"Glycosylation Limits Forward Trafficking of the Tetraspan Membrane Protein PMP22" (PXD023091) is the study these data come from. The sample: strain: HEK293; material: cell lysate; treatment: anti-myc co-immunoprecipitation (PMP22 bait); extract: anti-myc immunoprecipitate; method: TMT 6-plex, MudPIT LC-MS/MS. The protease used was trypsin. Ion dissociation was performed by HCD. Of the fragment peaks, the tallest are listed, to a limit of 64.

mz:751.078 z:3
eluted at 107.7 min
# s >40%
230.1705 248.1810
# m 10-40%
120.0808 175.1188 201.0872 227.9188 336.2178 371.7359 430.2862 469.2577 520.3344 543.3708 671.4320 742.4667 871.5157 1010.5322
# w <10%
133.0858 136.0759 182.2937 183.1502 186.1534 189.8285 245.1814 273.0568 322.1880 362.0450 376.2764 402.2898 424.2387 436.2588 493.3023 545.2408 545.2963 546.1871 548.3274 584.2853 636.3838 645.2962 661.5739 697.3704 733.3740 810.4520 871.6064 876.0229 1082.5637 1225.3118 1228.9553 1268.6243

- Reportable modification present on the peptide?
  Yes; a TMT 6/10/11-plex tag on the N-terminus.

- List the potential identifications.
  (+229.16)-TVIQAEIDAAAELIDFFR
P(correct): 99%

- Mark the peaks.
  {"imm F": 120.0808, "y1": 175.1188, "whole tag": 230.1705, "y2": 322.1880, "a2": 402.2898, "b2": 430.2862, "y3": 469.2577, "b3": 543.3708, "y4": 584.2853, "b4": 671.4320, "y5": 697.3704, "b5": 742.4667, "y6": 810.4520, "b6": 871.5157, "y8": 1010.5322}

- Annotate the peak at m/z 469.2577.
  The m/z 469.2577 peak is y3, meaning the last 3 residues (FFR), charge 1+.